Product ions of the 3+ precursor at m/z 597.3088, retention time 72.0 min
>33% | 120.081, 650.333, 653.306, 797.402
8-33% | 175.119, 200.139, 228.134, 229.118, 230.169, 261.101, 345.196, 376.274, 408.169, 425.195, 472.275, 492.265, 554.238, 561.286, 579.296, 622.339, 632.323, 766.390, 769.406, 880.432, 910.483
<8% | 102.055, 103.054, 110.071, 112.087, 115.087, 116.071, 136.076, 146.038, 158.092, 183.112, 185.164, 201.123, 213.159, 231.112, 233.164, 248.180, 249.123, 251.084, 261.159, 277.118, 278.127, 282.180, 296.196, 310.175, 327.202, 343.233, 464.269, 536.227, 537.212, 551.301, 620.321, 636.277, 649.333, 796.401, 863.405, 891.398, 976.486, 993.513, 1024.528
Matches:
  [TMT6plex]-DFSAFINLVEFCR | 99%
Theoretical neutral mass: 1788.9072 Da | Explained intensity: 90% | Bond coverage: 12 of 12 | From protein: DNA-dependent protein kinase catalytic subunit (PRKDC, P78527) | Species: Homo sapiens | Measured neutral mass: 1788.905 Da
Identified fragments: {"E immonium": 102.055, "R-NH3 immonium": 112.087, "F immonium": 120.081, "y(1)-NH3": 158.092, "y(1)": 175.119, "int LV-CO": 185.164, "int IN-CO": 200.139, "int VE-CO": 201.123, "int LV": 213.159, "int IN": 228.134, "int VE": 229.118, "cleaved tag": 230.169, "int FI-CO": 233.164, "int EF-CO": 249.123, "int FC": 251.084, "y(2)-NH3": 261.101, "int FI": 261.159, "int EF": 277.118, "y(2)": 278.127, "int NLV": 327.202, "b(1)": 345.196, "y(3)-NH3": 408.169, "y(3)": 425.195, "a(2)": 464.269, "b(2)": 492.265, "y(4)-H2O": 536.227, "y(4)-NH3": 537.212, "a(3)": 551.301, "y(4)": 554.238, "b(3)-H2O": 561.286, "b(3)": 579.296, "a(4)": 622.339, "b(4)-H2O": 632.323, "y(5)-NH3": 636.277, "b(4)": 650.333, "y(5)": 653.306, "y(6)": 766.390, "a(5)": 769.406, "b(5)": 797.402, "y(7)-NH3": 863.405, "y(7)": 880.432, "b(6)": 910.483, "y(8)-NH3": 976.486, "y(8)": 993.513, "b(7)": 1024.528}

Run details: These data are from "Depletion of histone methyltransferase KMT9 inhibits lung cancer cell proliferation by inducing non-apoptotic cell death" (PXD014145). Organism(s): Homo sapiens. Cells lysed in RapiGest/HEPES, reduced (DTT), alkylated (iodoacetamide), two-step trypsin digestion, iST desalting, TMT-10plex labelling, high-pH reversed-phase fractionation; nanoLC C18 on Q Exactive Plus, DDA top-10. Recorded for this sample: strain: A549; material: cells; time: 3 days after transfection; medium: DMEM with 10% fetal calf serum; mixed conditions: siControl and siKMT9alpha knock-down, 4 replicates each. For digestion, trypsin was used. Precursor fragmentation: HCD.